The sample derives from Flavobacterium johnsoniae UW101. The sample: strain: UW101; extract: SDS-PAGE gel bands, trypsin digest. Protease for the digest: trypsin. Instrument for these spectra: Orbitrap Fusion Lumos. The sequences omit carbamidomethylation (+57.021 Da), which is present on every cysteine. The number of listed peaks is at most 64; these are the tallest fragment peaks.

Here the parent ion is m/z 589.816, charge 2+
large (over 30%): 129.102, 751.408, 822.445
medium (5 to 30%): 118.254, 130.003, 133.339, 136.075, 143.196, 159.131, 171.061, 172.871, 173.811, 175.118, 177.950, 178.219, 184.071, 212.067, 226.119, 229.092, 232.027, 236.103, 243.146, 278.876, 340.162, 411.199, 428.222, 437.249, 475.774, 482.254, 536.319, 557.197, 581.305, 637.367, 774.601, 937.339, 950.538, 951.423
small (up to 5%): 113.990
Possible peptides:
1. NNKANTVYVR	99%
Mods: none
Calculated mass: 1177.6204 Da
Matched intensity: 63%
Cleavages seen: 7 of 9
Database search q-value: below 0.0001
Source protein: Alpha-2-macroglobulin domain protein (Fjoh_1529, A5FJR3)
Organism: Flavobacterium johnsoniae
Neutral mass: 1177.617 Da
Order not shown by the fragments: Y8-V9
Fragment assignments: 136.075 is imm. Y; 175.118 is y1; 212.067 is b2-NH3; 229.092 is b2; 243.146 is int(NK); 340.162 is b3-NH3; 411.199 is b4-NH3; 428.222 is b4; 437.249 is y3; 475.774 is y8++; 536.319 is y4; 581.305 is precursor-NH3++; 637.367 is y5; 751.408 is y6; 822.445 is y7; 950.538 is y8